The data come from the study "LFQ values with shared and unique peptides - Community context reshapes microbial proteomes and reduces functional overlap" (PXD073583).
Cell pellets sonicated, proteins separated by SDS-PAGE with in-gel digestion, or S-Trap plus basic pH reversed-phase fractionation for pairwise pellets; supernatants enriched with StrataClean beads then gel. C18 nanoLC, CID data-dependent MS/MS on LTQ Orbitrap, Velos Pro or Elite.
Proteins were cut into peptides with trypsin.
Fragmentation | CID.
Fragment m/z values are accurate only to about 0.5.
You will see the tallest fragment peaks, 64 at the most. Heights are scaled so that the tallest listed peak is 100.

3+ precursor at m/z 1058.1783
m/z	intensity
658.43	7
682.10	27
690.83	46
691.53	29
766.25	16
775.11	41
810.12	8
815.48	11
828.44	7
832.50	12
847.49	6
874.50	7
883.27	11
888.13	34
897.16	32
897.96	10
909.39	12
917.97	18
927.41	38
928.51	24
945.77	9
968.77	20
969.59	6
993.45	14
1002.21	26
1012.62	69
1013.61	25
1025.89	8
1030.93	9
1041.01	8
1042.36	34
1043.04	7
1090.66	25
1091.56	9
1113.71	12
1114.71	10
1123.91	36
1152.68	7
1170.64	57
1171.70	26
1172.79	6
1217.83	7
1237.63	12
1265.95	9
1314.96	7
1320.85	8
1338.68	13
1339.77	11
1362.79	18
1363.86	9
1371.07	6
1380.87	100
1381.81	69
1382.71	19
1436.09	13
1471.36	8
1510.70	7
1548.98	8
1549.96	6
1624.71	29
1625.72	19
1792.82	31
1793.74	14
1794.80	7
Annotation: 658.43 = y6, 1012.62 = y9, 1113.71 = y10, 1170.64 = y11, 1380.87 = y13, 690.83 = y13²⁺, 1548.98 = y15, 775.11 = y15²⁺, 917.97 = y18²⁺, 968.77 = y19²⁺, 1042.36 = y20²⁺, 1123.91 = y21²⁺, 828.44 = b7, 927.41 = b8, 1090.66 = b9, 1237.63 = b10, 1338.68 = b11, 1510.70 = b13, 1624.71 = b14, 1792.82 = b16, 897.16 = b16²⁺, 945.77 = b17²⁺, 1002.21 = b18²⁺, 1030.93 = b19²⁺, 1371.07 = b25²⁺, 1436.09 = b26²⁺, 1471.36 = b27²⁺, 1152.68 = y11-H2O, 888.13 = b16-H2O²⁺, 993.45 = b18-NH3²⁺ or b18-H2O²⁺, 1362.79 = y13-H2O or b25-NH3²⁺, 928.51 = b8 M+1, 1013.61 = y9 M+1, 1091.56 = b9 M+1, 1114.71 = y10 M+1, 1171.70 = y11 M+1, 1339.77 = b11 M+1, 1381.81 = y13 M+1, 1549.96 = y15 M+1, 1625.72 = b14 M+1, 1793.74 = b16 M+1
Proposed peptide: LHFEDEGVYFTN(+0.98)GNPAPIGTPEQILEAGR (0.65) or LHFEDEGVYFTNGN(+0.98)PAPIGTPEQILEAGR (0.30)
Protein: Oligoendopeptidase, M3 family (SAMN02745229_00297, A0A1M5QFM5)
Location: 264-292
Organism: Butyrivibrio fibrisolvens
Precursor neutral mass: 3171.513 Da